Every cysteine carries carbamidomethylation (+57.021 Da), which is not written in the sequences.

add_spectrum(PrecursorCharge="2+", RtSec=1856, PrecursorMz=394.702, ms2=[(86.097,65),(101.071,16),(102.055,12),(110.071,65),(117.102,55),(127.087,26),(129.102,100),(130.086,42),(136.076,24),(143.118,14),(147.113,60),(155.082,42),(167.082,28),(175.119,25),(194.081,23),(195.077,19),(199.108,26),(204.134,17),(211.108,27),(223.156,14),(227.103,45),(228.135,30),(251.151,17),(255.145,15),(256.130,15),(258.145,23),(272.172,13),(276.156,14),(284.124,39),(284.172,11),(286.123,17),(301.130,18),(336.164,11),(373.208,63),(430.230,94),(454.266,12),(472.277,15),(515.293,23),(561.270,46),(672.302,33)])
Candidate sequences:
* VQMGPEK, 99%
Formula: C33H57N9O11S
Cleavages seen: 5 of 6
From protein: ATP-dependent zinc metalloprotease FtsH (hflB, D5RDE4)
Protein positions: 512-518
Order not shown by the fragments: V1-Q2
Fragment matches: Imm-Q = 101.071, Imm-E = 102.055, y1-H2O = 129.102, y1-NH3 = 130.086, y1 = 147.113, b2-NH3 = 211.108, b2 = 228.135, y2-H2O = 258.145, y2 = 276.156, int GPE = 284.124, int MGP = 286.123, y6-H2O 2+ = 336.164, y3 = 373.208, y4 = 430.230, y5 = 561.270, y6-NH3 = 672.302

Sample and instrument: Species of origin: Fusobacterium nucleatum subsp. nucleatum ATCC 23726. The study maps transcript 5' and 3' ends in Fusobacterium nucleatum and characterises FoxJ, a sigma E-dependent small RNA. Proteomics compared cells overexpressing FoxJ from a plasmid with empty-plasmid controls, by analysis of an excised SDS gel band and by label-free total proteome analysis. Sample details: strain: ATCC 23726; material: cells; genome: NZ_CP028109.1. Digestion was done with trypsin. Instrument and fragmentation method: Orbitrap Fusion, HCD.